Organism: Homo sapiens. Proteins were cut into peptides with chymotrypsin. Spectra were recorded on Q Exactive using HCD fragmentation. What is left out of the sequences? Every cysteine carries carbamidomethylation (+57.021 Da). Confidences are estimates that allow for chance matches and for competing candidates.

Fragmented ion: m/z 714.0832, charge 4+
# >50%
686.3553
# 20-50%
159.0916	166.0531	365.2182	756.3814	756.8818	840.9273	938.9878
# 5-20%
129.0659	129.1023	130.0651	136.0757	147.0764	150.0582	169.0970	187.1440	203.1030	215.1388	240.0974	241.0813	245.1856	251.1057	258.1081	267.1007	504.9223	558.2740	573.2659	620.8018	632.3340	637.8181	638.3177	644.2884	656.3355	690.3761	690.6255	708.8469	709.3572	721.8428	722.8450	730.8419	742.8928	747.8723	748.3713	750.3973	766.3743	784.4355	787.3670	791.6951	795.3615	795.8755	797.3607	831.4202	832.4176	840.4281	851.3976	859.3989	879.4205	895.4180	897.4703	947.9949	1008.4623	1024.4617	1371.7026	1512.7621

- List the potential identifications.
  EEQRIKDMDLWEQQEEERITTM(ox)
Chance of being right: 98%
Not ruled out: none in contention

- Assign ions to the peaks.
  y1+ = 166.0531, imm. W = 159.0916, y7+ = 895.4180, y2+ = 267.1007, y8+ = 1024.4617, b12++ = 787.3670, y6-H2O+ = 748.3713, b11++ = 722.8450, b13++ = 851.3976, b18+++ = 791.6951, y6+ = 766.3743, b5+ = 656.3355, b2-H2O+ = 241.0813, b10-H2O++ = 620.8018, b9++ = 573.2659, y2-CH4SO+ = 203.1030, b6+ = 784.4355, y7-CH4SO+ = 831.4202